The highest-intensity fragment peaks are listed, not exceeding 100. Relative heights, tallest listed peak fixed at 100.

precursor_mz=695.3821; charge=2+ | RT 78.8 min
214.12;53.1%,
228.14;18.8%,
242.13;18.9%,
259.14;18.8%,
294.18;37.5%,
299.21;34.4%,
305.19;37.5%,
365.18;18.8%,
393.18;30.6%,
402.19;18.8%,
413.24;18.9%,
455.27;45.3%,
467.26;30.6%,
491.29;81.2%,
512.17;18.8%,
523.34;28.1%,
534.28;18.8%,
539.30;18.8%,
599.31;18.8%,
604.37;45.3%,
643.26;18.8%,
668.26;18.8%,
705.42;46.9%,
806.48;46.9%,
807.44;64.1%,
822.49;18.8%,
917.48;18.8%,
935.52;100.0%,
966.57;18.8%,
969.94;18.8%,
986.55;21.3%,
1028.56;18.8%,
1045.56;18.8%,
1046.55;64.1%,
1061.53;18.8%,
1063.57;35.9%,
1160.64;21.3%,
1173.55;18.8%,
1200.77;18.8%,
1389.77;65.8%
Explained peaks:
305.19	y3 +TGK
491.29	y5 +SV
604.37	y6 +L
705.42	y7 +T
806.48	y8 +T
935.52	y9 +E
1063.57	y10 +Q
214.12	b3 +VGG
455.27	b5 +LQ
1045.56	y10-H2O
1046.55	y10-NH3
1389.77	parent
228.14	internal GGL
Candidates:
1) VGGLQETTLSVTGK (0.99)
Theoretical neutral mass: 1388.7511 Da; Error: -1.1 ppm; Matched intensity: 51%; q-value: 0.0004; Neutral mass: 1388.750 Da; Stretches of unproven order: V1-G3, S10-V11, T12-K14

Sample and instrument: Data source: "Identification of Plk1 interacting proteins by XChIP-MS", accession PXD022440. Taxon: Xenopus laevis. The sample was digested using trypsin. Acquisition instrument: TripleTOF 4600.